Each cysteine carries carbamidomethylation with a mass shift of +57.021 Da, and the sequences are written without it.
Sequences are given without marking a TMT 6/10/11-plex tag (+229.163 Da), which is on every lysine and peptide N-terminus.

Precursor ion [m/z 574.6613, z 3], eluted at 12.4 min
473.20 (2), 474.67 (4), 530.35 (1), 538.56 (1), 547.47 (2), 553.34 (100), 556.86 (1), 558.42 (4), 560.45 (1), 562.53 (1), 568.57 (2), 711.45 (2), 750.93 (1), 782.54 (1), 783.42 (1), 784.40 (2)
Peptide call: TQM[Oxidation]TSAVREPK
Match probability: 0.90
Close rivals: none
Modified residues: oxidation on M3
Chemical formula: C67[13C]8H130N18[15N]2O23S
Monoisotopic mass: 1720.9548 Da
Share of listed intensity explained: 0%
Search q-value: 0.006
Order taken from the database: T1-K11
Fragment ions: none

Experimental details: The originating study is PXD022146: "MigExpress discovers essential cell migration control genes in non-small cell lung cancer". Organism of origin: Homo sapiens. Sample conditions: material: cultured cells (cell lysate); medium: RPMI with 10% FBS. The peptides come from proteins digested with trypsin. Acquisition: CID on Orbitrap Fusion Lumos. Low-resolution MS/MS; allow 0.5 m/z on fragment masses.